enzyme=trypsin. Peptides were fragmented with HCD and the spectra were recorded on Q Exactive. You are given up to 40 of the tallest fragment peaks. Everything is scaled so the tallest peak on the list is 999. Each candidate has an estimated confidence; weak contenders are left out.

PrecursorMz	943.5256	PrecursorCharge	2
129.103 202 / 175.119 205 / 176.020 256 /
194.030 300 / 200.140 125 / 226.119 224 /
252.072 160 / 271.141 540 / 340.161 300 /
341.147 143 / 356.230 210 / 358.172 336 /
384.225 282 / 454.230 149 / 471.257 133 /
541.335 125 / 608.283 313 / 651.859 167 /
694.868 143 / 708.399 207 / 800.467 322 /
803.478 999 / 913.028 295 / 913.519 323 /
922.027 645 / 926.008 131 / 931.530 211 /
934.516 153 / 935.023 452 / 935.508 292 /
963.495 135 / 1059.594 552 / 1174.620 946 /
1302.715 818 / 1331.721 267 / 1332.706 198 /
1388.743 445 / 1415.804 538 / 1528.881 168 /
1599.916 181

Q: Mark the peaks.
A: 175.119 is y_1+; 803.478 is y_7+; 931.530 is y_8+; 1059.594 is y_9+; 1174.620 is y_10+; 1302.715 is y_11+; 651.859 is y_11++; 1415.804 is y_12+; 708.399 is y_12++; 1528.881 is y_13+; 1599.916 is y_14+; 800.467 is y_14++; 358.172 is b_3+; 471.257 is b_4+; 913.519 is y_8-H2O+; 340.161 is b_3-H2O+; 341.147 is b_3-NH3+; 454.230 is b_4-NH3+; 934.516 is parent-H2O++; 935.023 is parent-NH3++; 226.119 is QP internal

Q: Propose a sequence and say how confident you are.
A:
* ER(cit)ALLKDQQPGTFLLR (strong, 90%)

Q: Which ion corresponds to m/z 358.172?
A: m/z 358.172 represents b_3+, namely the first 3 residues (ERA), charge 1+.